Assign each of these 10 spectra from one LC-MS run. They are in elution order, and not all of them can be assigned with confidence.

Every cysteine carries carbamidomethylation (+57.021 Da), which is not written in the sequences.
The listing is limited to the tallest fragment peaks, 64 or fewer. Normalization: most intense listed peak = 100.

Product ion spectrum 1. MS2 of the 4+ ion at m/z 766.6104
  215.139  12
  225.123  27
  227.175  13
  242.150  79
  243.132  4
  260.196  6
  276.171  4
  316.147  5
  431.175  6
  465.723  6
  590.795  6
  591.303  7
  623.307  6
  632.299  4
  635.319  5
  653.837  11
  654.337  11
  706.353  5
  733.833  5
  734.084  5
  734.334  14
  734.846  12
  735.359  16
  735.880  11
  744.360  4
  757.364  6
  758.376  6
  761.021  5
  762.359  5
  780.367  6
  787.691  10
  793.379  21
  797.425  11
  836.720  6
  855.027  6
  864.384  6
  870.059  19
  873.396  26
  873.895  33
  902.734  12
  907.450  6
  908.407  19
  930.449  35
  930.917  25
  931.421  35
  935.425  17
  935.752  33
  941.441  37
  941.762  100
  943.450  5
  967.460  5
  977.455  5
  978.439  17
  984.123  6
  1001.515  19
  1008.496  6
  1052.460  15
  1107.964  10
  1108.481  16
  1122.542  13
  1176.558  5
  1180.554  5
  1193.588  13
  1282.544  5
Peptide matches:
1) IQVDTFKQNEN[Deamidated]GEYTDHLHSASCQIK, 0.98
Modified residues: deamidation on N11
Explained intensity: 54%
Stretches of unproven order: T5-F6, K7-Q8, N9-E10, G12-E13, Y14-D16, H17-L18, S22-Q24, I25-K26
Peak annotations: 242.15 -> b2 | 941.44 -> y24^3 | 931.42 -> y16^2 M+1 | 930.45 -> y8 | 935.75 -> b24^3 M+1 | 873.90 -> y15^2 M+1 | 225.12 -> b2-NH3 | 873.40 -> y15^2 | 930.92 -> y16^2 | 793.38 -> y7 | 908.41 -> y23^3 | 870.06 -> y22^3 | 935.43 -> b24^3 | 1052.46 -> y18^2 | 1107.96 -> y19-NH3^2 | 465.72 -> y8^2 | 260.20 -> y2 | 590.80 -> y10^2 | 780.37 -> y13^2 | 864.38 -> y15-H2O^2 | 984.12 -> y25^3 | 635.32 -> y5 | 762.36 -> precursor-NH3^4 | 1180.55 -> y20^2 | 706.35 -> y6 | 276.17 -> internal FK

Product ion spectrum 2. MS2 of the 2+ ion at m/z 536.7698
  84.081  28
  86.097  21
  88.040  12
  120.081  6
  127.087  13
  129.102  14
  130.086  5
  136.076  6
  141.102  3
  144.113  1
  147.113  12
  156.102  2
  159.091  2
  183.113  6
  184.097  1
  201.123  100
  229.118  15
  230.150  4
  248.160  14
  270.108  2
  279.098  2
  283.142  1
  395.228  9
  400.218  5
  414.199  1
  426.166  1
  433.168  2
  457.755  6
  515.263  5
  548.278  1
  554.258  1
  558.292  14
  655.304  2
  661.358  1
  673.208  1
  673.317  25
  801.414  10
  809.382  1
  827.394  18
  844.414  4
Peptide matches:
1) [Carbamyl]-DLKDYFTK, 0.99
Modified residues: carbamylation on the N-terminus
Explained intensity: 52%
Stretches of unproven order: none
Peak annotations: 84.08 -> K-NH3 immonium | 673.32 -> y5 | 86.10 -> L/I immonium | 248.16 -> y2 | 129.10 -> y1-H2O | 558.29 -> y4 | 88.04 -> D immonium | 147.11 -> y1 | 801.41 -> y6 | 395.23 -> y3 | 136.08 -> Y immonium | 457.76 -> y7^2 | 120.08 -> F immonium | 130.09 -> y1-NH3 | 400.22 -> b3 | 230.15 -> y2-H2O | 655.30 -> y5-H2O | 426.17 -> internal DYF | 554.26 -> internal KDYF

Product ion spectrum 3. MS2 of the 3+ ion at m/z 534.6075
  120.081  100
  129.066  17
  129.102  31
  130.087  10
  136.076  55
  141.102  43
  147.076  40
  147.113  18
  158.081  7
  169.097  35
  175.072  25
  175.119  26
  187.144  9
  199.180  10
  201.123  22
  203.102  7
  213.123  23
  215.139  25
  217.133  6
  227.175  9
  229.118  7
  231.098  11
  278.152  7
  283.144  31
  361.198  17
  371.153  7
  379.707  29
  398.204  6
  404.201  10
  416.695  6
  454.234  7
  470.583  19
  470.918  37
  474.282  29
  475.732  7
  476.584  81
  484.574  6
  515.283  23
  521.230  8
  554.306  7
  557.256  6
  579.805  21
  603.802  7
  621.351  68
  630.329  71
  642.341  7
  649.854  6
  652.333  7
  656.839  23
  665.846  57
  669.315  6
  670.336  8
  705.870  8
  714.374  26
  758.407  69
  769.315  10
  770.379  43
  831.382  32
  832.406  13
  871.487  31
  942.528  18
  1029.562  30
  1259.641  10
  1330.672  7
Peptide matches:
1) SSPATESALHFLWR, 0.99
Modified residues: none
Explained intensity: 62%
Stretches of unproven order: none
Peak annotations: 120.08 -> F immonium | 476.58 -> y12^3 | 630.33 -> y10^2 | 758.41 -> y5 | 621.35 -> y4 | 665.85 -> y11^2 | 141.10 -> internal PA-CO | 147.08 -> a2 | 169.10 -> internal PA | 871.49 -> y6 | 1029.56 -> y8 | 474.28 -> y3 | 379.71 -> y5^2 | 175.12 -> y1 | 714.37 -> y12^2 | 175.07 -> b2 | 656.84 -> y11-H2O^2 | 515.28 -> y8^2 | 579.81 -> y9^2 | 942.53 -> y7 | 361.20 -> y2 | 231.10 -> internal TE | 1259.64 -> y10 | 1330.67 -> y11 | 203.10 -> internal TE-CO | 557.26 -> internal PATESA

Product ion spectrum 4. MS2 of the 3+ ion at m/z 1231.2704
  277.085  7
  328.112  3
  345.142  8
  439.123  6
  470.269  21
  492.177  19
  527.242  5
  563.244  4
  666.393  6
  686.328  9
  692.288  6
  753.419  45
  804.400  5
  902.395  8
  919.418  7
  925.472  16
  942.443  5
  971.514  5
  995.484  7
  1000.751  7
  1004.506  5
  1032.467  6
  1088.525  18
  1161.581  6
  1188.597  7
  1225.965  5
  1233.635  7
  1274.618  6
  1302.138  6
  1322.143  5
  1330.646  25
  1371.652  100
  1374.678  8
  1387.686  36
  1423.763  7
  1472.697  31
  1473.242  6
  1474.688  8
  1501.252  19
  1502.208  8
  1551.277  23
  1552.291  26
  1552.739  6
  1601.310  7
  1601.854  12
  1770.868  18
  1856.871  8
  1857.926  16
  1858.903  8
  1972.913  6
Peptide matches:
1) SQEM[Oxidation]VTGGILGPGNHLLDSPSLTPGEYGDSPVPTPR, 0.90
Modified residues: oxidation on M4
Explained intensity: 60%
Stretches of unproven order: S1-E3, G7-I9, P12-L16, L17-D18, S19-L22, G25-E26, G28-D29, P31-V32, P33-R36
Peak annotations: 1371.65 -> y13 | 753.42 -> y7 | 1472.70 -> y14 | 1330.65 -> y26^2 | 1551.28 -> y31^2 | 470.27 -> y4 | 492.18 -> b4 | 1088.53 -> y10 | 925.47 -> y9 | 686.33 -> y13^2 | 345.14 -> b3 | 1856.87 -> y18 | 902.40 -> b9-NH3 | 919.42 -> b9 | 277.09 -> internal EM[Oxidation] | 666.39 -> y6 | 1302.14 -> y25^2 | 692.29 -> b6 | 1274.62 -> y12 | 1322.14 -> y26-NH3^2 | 804.40 -> b16^2 | 527.24 -> b5-CH4SO | 328.11 -> b3-NH3

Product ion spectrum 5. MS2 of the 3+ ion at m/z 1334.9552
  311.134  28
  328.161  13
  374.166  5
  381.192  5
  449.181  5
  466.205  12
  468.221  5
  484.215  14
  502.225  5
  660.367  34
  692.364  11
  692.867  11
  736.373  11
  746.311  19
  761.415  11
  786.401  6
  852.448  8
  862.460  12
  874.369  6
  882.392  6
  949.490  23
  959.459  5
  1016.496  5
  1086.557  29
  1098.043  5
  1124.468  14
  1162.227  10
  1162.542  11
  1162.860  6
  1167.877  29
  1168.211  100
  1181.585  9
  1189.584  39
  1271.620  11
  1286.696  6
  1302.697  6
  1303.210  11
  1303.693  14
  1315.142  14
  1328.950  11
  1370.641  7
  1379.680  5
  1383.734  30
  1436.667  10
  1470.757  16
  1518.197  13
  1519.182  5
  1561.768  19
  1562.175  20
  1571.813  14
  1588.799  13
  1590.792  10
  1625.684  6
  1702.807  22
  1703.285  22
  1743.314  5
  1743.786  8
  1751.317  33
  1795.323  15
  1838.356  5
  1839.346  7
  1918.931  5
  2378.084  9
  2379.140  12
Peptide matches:
1) QAQSSPPWSYDQSYPSYLSQMTSPSIHSTTPLSSTR, 0.90
Modified residues: none
Explained intensity: 49%
Stretches of unproven order: Q1-Q3, P7-Y14, P15-L18, S19-M21, P24-I26, P31-R36
Peak annotations: 1189.58 -> y22^2 | 660.37 -> y6 | 1751.32 -> y31^2 | 1383.73 -> y13 | 1086.56 -> y10 | 311.13 -> b3-NH3 | 949.49 -> y9 | 1702.81 -> y30^2 | 1562.18 -> b28-H2O^2 | 746.31 -> internal PPWSYD | 1470.76 -> y14 | 484.22 -> b5-H2O | 1571.81 -> y15 | 328.16 -> b3 | 862.46 -> y8 | 1328.95 -> precursor-H2O^3 | 692.87 -> y13^2 M+1 | 692.36 -> y13^2 | 761.42 -> y7 | 1625.68 -> b14 | 786.40 -> y15^2 | 1838.36 -> y33^2 | 959.46 -> y18^2 | 381.19 -> internal PPW | 374.17 -> internal AQSS | 1519.18 -> b27-NH3^2 | 468.22 -> internal SPPW | 502.23 -> b5

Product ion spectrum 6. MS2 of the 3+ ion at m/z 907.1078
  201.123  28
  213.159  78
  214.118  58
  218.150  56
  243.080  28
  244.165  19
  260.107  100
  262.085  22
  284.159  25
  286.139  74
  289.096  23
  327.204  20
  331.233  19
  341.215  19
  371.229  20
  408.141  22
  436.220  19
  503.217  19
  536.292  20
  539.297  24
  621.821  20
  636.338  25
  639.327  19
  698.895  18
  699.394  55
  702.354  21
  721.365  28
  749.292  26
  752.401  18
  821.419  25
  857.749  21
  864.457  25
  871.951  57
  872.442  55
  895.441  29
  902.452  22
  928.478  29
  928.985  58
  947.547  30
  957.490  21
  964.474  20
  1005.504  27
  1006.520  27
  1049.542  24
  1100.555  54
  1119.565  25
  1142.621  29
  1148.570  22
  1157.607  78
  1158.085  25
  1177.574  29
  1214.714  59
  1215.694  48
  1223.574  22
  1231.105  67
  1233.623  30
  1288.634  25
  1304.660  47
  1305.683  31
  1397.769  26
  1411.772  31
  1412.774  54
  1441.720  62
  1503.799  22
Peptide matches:
1) MQM[Oxidation]NTNQLTSIHADLCQLCLLAK, 0.99
Modified residues: oxidation on M3
Explained intensity: 29%
Stretches of unproven order: M1-Q2, M3-T5, N6-Q7, S10-I11, D14-L15, C16-L20, A22-K23
Peak annotations: 260.11 -> b2 | 1441.72 -> y12 | 928.99 -> y16^2 M+1 | 871.95 -> y15^2 | 218.15 -> y2 | 1304.66 -> y11 | 1233.62 -> y10 | 928.48 -> y16^2 | 201.12 -> y2-NH3 | 243.08 -> b2-NH3 | 721.37 -> y12^2 | 1005.50 -> y8 | 821.42 -> y14^2 | 1049.54 -> y18^2 | 1148.57 -> y20-NH3^2 | 331.23 -> y3

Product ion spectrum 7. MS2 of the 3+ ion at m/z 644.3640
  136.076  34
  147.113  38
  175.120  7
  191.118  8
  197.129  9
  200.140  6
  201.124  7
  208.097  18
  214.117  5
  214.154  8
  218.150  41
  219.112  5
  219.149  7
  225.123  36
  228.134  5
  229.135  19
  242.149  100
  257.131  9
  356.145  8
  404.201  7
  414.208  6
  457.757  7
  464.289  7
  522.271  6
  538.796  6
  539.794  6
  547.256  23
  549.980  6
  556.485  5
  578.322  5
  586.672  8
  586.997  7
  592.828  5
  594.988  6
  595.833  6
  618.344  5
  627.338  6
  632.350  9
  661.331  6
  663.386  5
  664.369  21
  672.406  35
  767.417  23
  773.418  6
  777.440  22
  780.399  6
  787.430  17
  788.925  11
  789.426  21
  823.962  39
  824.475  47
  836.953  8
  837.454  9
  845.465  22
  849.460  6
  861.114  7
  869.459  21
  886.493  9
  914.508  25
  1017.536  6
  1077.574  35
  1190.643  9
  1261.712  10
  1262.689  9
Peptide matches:
1) LQLGSK[Carbamyl]AIYHLEAFVAK, 0.65
2) [Carbamyl]-LQLGSKAIYHLEAFVAK, 0.35
Same sequence; the site is what is uncertain.
Peak annotations, assuming the first: 242.15 -> b2 | 218.15 -> y2 | 147.11 -> y1 | 225.12 -> b2-NH3 | 1077.57 -> y9 | 136.08 -> Y immonium | 914.51 -> y8 | 845.47 -> y15^2 | 777.44 -> y7 | 664.37 -> y6 | 788.93 -> y14^2 | 1261.71 -> y11 | 1190.64 -> y10 | 837.45 -> y15-NH3^2 M+1 | 191.12 -> internal AF-CO | 214.15 -> a2 | 836.95 -> y15-NH3^2 | 464.29 -> y4 | 201.12 -> y2-NH3 | 457.76 -> y8^2 | 595.83 -> y10^2 | 200.14 -> y2-H2O | 219.11 -> internal AF

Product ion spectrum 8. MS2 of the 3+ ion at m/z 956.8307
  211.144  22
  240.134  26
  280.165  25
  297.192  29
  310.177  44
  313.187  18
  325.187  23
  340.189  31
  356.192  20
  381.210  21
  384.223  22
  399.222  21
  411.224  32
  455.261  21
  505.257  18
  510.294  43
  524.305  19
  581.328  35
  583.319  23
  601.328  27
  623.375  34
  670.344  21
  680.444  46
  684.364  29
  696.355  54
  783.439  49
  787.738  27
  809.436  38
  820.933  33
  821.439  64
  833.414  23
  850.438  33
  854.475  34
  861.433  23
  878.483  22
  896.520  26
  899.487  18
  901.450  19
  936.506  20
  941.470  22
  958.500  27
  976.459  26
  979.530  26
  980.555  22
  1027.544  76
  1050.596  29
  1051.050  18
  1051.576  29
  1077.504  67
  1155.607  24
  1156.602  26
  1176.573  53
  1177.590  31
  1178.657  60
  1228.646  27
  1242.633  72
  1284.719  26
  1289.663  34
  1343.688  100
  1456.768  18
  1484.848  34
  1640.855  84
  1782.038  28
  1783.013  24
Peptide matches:
1) VVNAAQSLLTACPSITSQAFLDASIYK, 0.99
Modified residues: only the fixed ones
Explained intensity: 48%
Stretches of unproven order: V1-N3, T10-C12, P13-S14, A19-F20, S24-I25, Y26-K27
Peak annotations: 1343.69 -> y12 | 1640.86 -> y15 | 1027.54 -> y9 | 1242.63 -> y11 | 821.44 -> y15^2 M+1 | 696.36 -> y6 | 783.44 -> b8 | 310.18 -> y2 | 510.29 -> y4 | 809.44 -> y7 | 581.33 -> y5 | 820.93 -> y15^2 | 1050.60 -> b11-H2O | 1051.58 -> b11-NH3 | 1228.65 -> b12 | 896.52 -> b9 | 1156.60 -> y10 M+1 | 1155.61 -> y10 | 583.32 -> b6 | 384.22 -> b4 | 455.26 -> b5 | 670.34 -> b7 | 399.22 -> internal PSIT | 356.19 -> internal VNAA | 1456.77 -> y13 | 313.19 -> b3

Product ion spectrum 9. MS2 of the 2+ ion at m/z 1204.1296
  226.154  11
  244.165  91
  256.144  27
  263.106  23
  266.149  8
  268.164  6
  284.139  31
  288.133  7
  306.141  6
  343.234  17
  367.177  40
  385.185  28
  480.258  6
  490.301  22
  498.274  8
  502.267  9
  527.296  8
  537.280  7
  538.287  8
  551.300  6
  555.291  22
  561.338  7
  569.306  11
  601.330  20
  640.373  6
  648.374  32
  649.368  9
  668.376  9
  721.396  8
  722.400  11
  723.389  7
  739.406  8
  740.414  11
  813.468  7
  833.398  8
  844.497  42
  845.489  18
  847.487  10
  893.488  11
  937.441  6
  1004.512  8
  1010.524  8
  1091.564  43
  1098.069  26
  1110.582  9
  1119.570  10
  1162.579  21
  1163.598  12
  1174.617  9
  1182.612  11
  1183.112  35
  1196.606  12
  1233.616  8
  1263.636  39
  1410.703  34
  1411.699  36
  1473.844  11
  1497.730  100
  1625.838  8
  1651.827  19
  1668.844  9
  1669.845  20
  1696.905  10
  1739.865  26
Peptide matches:
1) GLPWTLAK[Carbamyl]SFTASCPVSAFVPK, 0.99
Modified residues: carbamylation on K8
Explained intensity: 71%
Stretches of unproven order: G1-P3, W4-T5, P15-V16, P21-K22
Peak annotations: 1497.73 -> y14 | 244.17 -> y2 | 1091.56 -> y10 | 844.50 -> y8 | 367.18 -> internal PWT-H2O | 1263.64 -> y12 | 1411.70 -> y13 M+1 | 1410.70 -> y13 | 648.37 -> y6 | 284.14 -> internal PW | 385.19 -> internal PWT | 256.14 -> internal PW-CO | 1739.87 -> y16 | 490.30 -> y4 | 555.29 -> b5 | 1162.58 -> y11 | 601.33 -> internal PVSAFV | 1651.83 -> y15-NH3 | 343.23 -> y3 | 569.31 -> internal PWTLA | 893.49 -> b8-NH3 | 226.15 -> y2-H2O | 502.27 -> internal PVSAF | 668.38 -> b6 | 1668.84 -> y15 | 1110.58 -> y20-NH3^2 | 721.40 -> b7-H2O | 739.41 -> b7 | 1004.51 -> y9 | 527.30 -> a5 | 537.28 -> b5-H2O | 288.13 -> internal WT | 561.34 -> y5 | 306.14 -> internal SAF | 268.16 -> b3

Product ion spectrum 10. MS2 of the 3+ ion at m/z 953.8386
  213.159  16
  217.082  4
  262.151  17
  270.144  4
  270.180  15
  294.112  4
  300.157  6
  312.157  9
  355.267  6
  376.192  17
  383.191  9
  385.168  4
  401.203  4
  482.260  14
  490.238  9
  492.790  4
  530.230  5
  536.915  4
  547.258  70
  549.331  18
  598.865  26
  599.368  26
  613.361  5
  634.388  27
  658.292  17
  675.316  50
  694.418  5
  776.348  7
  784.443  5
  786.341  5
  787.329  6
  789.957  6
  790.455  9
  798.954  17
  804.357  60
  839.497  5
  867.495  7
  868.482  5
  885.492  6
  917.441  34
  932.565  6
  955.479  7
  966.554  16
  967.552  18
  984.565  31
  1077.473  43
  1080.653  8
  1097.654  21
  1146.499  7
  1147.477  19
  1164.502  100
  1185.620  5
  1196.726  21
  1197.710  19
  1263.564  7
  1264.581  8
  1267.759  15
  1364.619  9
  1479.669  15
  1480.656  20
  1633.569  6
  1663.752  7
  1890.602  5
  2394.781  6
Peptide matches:
1) [Carbamyl]-IVGLTEKTVLVALDTVSCLEQGNNSR, 0.75
2) IVGLTEK[Carbamyl]TVLVALDTVSCLEQGNNSR, 0.25
Same sequence; the site is what is uncertain.
Peak annotations, assuming the first: 1164.50 -> y10 | 547.26 -> y5 | 804.36 -> y7 | 675.32 -> y6 | 1077.47 -> y9 | 917.44 -> y8 | 984.57 -> b9 | 634.39 -> b12^2 | 599.37 -> b11^2 M+1 | 598.87 -> b11^2 | 1097.65 -> b10 | 1196.73 -> b11 | 1147.48 -> y10-NH3 | 549.33 -> b10^2 | 967.55 -> b9-NH3 | 658.29 -> y6-NH3 | 376.19 -> y3 | 798.95 -> b15^2 | 262.15 -> y2 | 213.16 -> internal VL | 966.55 -> b9-H2O | 270.18 -> internal VGL | 1267.76 -> b12 | 1479.67 -> y13 | 1364.62 -> y12 | 490.24 -> y4 | 790.46 -> b15-NH3^2 | 1263.56 -> y11 | 1663.75 -> y15 | 867.50 -> b8-H2O | 1146.50 -> y10-H2O | 300.16 -> internal ALD | 789.96 -> b15-H2O^2 | 885.49 -> b8 | 787.33 -> y7-NH3 | 868.48 -> b8-NH3 | 839.50 -> b16-H2O^2 | 1185.62 -> b22^2 | 530.23 -> y5-NH3 | 786.34 -> y7-H2O | 784.44 -> b7 | 401.20 -> internal GLTE | 492.79 -> b9^2 | 217.08 -> internal DT

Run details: Sample source (organism): Homo sapiens. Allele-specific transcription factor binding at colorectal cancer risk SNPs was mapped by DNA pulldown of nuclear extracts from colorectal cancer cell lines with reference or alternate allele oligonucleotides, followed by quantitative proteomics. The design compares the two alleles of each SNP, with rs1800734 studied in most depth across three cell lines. The sample: strain: LoVo. Proteolytic enzyme: trypsin. Spectra were acquired by HCD fragmentation.